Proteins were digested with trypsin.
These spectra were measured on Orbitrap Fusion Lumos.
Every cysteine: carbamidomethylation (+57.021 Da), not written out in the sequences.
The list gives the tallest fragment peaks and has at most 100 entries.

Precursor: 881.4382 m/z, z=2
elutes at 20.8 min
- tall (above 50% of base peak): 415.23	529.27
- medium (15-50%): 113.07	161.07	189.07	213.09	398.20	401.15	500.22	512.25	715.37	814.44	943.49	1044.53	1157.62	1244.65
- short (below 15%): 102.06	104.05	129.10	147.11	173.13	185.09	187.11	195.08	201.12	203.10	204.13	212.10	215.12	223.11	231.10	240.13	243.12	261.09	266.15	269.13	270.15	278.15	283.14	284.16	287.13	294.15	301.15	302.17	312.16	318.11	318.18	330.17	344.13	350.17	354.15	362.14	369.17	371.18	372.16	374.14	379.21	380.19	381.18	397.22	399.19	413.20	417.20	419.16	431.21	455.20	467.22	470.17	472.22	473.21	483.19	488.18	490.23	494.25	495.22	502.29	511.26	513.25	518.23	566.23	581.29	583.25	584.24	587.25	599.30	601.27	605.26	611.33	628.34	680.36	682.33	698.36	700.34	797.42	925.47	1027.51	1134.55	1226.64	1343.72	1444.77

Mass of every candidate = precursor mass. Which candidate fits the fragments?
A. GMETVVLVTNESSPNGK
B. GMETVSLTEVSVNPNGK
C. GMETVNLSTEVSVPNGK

Select B (GMETVSLTEVSVNPNGK).

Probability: 99%
Ions assigned: imm E = 102.06 | imm M = 104.05 | y1-H2O = 129.10 | y1 = 147.11 | a2 = 161.07 | internal TV-CO = 173.13 | y2-NH3 = 187.11 | b2 = 189.07 | internal TV = 201.12 | internal ET-CO = 203.10 | y2 = 204.13 | internal NP = 212.10 | internal ET-H2O = 213.09 | internal ET = 231.10 | internal ME = 261.09 | internal PNG = 269.13 | internal SLT-H2O = 284.16 | y3-NH3 = 301.15 | internal SLT = 302.17 | internal ETV-H2O = 312.16 | b3 = 318.11 | y3 = 318.18 | internal ETV = 330.17 | internal MET-H2O = 344.13 | internal MET = 362.14 | y4-H2O = 397.22 | y4-NH3 = 398.20 | b4-H2O = 401.15 | y4 = 415.23 | internal ETVS = 417.20 | b4 = 419.16 | internal SLTE = 431.21 | a5 = 490.23 | b5-H2O = 500.22 | y5-NH3 = 512.25 | b5 = 518.23 | y5 = 529.27 | b6-H2O = 587.25 | b6 = 605.26 | y6 = 628.34 | b7-H2O = 700.34 | y7 = 715.37 | y8-NH3 = 797.42 | y8 = 814.44 | y9-H2O = 925.47 | y9 = 943.49 | y10-NH3 = 1027.51 | y10 = 1044.53 | y11 = 1157.62 | y12-H2O = 1226.64 | y12 = 1244.65 | y13 = 1343.72 | y14 = 1444.77